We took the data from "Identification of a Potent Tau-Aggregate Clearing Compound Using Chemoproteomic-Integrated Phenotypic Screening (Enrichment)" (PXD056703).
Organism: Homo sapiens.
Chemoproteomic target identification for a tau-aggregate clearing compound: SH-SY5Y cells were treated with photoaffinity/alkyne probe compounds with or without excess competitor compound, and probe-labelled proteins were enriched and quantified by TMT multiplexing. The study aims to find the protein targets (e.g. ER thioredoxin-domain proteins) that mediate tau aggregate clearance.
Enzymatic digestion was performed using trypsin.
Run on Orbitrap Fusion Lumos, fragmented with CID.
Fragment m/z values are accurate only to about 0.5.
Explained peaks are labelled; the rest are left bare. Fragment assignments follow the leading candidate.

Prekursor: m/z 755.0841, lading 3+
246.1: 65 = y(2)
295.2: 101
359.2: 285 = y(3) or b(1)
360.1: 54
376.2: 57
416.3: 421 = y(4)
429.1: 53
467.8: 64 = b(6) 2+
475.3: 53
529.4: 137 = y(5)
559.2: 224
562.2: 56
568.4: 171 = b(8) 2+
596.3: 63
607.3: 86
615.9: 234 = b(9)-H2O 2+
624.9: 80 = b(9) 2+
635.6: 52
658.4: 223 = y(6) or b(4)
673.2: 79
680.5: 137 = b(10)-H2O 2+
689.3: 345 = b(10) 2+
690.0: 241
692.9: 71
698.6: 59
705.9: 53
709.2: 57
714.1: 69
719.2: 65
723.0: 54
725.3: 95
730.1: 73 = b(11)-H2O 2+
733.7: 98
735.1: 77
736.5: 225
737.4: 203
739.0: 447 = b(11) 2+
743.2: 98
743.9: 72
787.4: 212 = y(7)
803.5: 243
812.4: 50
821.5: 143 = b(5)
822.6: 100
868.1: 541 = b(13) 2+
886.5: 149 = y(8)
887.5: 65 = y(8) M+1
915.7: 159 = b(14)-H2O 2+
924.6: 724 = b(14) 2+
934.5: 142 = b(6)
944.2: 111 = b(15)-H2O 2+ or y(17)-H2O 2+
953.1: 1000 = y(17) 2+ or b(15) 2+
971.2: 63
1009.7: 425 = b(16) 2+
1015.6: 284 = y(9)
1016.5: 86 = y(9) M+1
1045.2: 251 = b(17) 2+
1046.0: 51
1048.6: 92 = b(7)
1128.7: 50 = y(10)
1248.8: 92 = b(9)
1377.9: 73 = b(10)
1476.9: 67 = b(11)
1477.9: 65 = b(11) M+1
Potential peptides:
#1 [TMT6plex]-EVLSYLNSLEVEELGLAR 99%
Modified residues: a TMT 6/10/11-plex tag on the N-terminus
Molecular formula: C98[13C]4H168N23[15N]O33
Calculated mass: 2262.2310 Da
Mass error: -0.2 ppm
Matched intensity: 72%
Bond coverage: 11 of 17
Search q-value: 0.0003
Organism: Homo sapiens
Measured neutral mass: 2262.230 Da
Residues the ladder does not order: E1-Y5, G15-L16